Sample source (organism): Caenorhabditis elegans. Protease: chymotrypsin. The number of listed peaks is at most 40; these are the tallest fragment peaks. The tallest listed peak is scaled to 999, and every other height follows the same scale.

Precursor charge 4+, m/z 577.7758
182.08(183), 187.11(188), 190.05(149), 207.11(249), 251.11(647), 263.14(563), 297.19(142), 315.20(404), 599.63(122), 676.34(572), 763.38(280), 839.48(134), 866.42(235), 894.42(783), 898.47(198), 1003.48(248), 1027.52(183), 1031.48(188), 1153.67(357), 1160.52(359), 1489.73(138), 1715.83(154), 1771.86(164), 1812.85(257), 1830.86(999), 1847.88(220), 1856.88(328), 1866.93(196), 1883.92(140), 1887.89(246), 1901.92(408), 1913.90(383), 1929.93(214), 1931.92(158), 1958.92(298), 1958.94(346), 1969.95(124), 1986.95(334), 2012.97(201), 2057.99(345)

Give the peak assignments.
* 207.11 = a2
* 251.11 = y2
* 676.34 = b6
* 763.38 = b7
* 866.42 = a8
* 894.42 = b8
* 1003.48 = a9
* 1031.48 = b9
* 1160.52 = b10
* 1715.83 = b15
* 1812.85 = b16-18
* 1830.86 = b16
* 1929.93 = b17
* 1986.95 = b18
* 2057.99 = b19

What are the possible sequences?
YAGRIDSMHEVRGKDDVGATM (prob. 0.99)

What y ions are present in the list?
y2.

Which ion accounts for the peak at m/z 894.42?
Ion: b8. m/z: 894.42. Corresponds to the first 8 residues (YAGRIDSM), charge 1+.

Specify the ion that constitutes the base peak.
mz=1830.86; ion=b16; description=the first 16 residues (YAGRIDSMHEVRGKDD), charge 1+